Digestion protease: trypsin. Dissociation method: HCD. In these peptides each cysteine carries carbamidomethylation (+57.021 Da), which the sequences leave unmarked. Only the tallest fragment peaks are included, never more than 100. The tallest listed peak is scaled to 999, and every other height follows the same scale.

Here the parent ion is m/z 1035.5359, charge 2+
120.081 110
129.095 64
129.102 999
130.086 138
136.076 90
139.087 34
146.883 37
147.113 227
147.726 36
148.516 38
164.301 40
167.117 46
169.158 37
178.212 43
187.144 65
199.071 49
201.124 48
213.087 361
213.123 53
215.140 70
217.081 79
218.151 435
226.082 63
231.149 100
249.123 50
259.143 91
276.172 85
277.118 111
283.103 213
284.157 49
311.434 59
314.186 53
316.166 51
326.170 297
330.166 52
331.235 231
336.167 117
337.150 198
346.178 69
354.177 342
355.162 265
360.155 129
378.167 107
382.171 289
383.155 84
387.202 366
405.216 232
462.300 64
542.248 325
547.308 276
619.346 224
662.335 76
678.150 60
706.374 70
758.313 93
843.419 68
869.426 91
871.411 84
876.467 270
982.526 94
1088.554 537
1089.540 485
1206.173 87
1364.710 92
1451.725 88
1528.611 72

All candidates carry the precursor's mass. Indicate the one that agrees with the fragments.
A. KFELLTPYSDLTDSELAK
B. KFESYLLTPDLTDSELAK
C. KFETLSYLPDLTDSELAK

Answer: C (KFETLSYLPDLTDSELAK).

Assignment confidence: very high, 99%
Peaks accounted for:
y(1)	147.113
y(2)	218.151
y(3)	331.235
y(5)	547.308
y(6)	662.335
y(8)	876.467
y(10)	1088.554
y(12)	1364.710
y(13)	1451.725
b(2)	276.172
b(3)	405.216
b(5)	619.346
b(6)	706.374
b(8)	982.526
y(1)-H2O	129.102
y(1)-NH3	130.086
y(2)-NH3	201.124
b(2)-NH3	259.143
b(3)-H2O	387.202
int(LPD)	326.170
int(DLT)	330.166
int(FET-H2O)	360.155
int(FET)	378.167
int(PDLTD)	542.248
Imm-F	120.081
Imm-Y	136.076